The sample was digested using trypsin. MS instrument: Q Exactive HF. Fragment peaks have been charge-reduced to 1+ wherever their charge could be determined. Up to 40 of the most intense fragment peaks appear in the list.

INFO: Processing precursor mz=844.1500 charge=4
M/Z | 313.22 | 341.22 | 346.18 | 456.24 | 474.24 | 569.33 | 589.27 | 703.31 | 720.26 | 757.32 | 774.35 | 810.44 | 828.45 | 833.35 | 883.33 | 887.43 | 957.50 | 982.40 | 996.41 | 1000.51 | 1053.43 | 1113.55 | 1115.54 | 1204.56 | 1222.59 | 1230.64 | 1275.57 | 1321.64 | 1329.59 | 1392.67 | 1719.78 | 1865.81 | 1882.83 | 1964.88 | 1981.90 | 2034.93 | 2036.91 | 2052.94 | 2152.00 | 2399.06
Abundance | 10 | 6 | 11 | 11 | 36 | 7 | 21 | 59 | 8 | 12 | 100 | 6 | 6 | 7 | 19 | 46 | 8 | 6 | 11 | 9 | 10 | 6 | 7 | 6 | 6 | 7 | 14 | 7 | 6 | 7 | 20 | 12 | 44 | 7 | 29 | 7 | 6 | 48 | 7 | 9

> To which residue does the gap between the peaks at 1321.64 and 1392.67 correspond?
The gap is 71.03, which matches alanine (A), residue mass 71.04.

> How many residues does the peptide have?
31 amino acid residues.

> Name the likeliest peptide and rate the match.
* AVGIDLGTTFSC[Carbamidomethyl]VAVYSNDKC[Carbamidomethyl]DIIANDQGNR - 99%

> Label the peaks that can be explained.
a_4 at 313.22, b_4 at 341.22, y_3 at 346.18, b_5 at 456.24, y_4 at 474.24, b_6 at 569.33, y_5 at 589.27, y_6 at 703.31, y_7-NH3 at 757.32, y_7 at 774.35, b_9-H2O at 810.44, b_9 at 828.45, y_8 at 887.43, b_10-H2O at 957.50, y_9 at 1000.51, y_10 at 1115.54, b_12-H2O at 1204.56, b_12 at 1222.59, y_11 at 1275.57, b_13 at 1321.64, b_14 at 1392.67, y_15 at 1719.78, y_16-NH3 at 1865.81, y_16 at 1882.83, y_17-NH3 at 1964.88, y_17 at 1981.90, y_18-H2O at 2034.93, y_18 at 2052.94, y_19 at 2152.00, y_21 at 2399.06